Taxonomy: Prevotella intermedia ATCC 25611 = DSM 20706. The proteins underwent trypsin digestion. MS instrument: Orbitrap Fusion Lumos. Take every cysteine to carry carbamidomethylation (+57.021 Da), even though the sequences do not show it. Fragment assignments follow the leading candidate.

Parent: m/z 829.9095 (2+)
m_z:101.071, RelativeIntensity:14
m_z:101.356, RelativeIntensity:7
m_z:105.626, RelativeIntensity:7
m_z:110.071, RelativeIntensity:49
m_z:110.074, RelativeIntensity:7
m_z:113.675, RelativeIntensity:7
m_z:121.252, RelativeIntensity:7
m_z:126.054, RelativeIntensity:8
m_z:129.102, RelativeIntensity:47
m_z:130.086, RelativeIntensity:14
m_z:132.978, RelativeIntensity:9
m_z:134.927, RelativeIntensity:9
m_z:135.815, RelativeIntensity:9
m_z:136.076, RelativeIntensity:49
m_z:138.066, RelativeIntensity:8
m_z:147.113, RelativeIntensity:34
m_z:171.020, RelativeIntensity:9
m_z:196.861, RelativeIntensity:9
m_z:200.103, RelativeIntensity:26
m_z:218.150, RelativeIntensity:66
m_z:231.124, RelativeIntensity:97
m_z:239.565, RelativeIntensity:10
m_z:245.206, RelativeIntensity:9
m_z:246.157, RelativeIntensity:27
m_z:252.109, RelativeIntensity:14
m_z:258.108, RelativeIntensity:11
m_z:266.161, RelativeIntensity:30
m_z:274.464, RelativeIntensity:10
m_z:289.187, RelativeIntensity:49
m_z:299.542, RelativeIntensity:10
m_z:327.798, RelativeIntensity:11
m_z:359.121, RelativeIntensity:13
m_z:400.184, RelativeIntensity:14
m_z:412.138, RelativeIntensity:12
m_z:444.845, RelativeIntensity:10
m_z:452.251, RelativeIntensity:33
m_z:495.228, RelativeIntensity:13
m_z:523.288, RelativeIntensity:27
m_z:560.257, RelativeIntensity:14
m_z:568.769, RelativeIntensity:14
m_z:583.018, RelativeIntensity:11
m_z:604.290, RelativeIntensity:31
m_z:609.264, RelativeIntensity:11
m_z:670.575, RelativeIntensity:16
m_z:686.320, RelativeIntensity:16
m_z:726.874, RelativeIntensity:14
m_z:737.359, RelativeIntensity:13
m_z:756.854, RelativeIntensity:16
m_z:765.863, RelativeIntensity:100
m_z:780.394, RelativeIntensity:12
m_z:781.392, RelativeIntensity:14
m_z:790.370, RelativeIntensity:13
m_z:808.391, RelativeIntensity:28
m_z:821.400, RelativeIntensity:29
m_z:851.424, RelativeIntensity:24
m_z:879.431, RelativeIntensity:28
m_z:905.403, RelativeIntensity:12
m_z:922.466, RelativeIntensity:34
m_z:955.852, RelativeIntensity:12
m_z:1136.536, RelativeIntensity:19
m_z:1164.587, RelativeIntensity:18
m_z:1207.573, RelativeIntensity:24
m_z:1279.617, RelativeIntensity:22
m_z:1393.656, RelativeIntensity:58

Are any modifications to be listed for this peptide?
Negative.

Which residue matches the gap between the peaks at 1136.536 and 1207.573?
The gap amounts to 71.037; the matching residue is alanine (A) at residue mass 71.037.

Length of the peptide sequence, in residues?
15 amino acid residues.

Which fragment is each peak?
y1 at 147.113; y2 at 218.150; y3 at 289.187; y4 at 452.251; y5 at 523.288; y7 at 780.394; y8 at 851.424; y9 at 922.466; y11 at 1164.587; y12 at 1279.617; y13 at 1393.656; y14++ at 765.863; b2 at 266.161; b4 at 495.228; b6 at 737.359; b7 at 808.391; b8 at 879.431; b10 at 1136.536; b10++ at 568.769; b11 at 1207.573; b11++ at 604.290; b14++ at 756.854; y1-H2O at 129.102; y1-NH3 at 130.086; b10-NH3++ at 560.257; prec-NH3++ at 821.400; internal-AQ at 200.103; internal-HN at 252.109; internal-QE at 258.108; internal-NDE at 359.121; internal-AAQE at 400.184; imm. Q at 101.071; imm. H at 110.071; imm. Y at 136.076

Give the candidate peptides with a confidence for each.
KHNDEIAAQEAYAAK (very strong, 99%)

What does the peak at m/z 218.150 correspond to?
The ion y2 gives the peak at m/z 218.150; it corresponds to the last 2 residues (AK), charge 1+.

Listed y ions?
y1, y2, y3, y4, y5, y7, y8, y9, y11, y12, y13 and y14.

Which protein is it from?
Energy transducer TonB (CTM59_03910, A0A2M8TMU7), residues 60 to 74 (not unique: other genes encoding it, 5).

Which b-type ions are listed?
b2, b4, b6, b7, b8, b10, b11 and b14.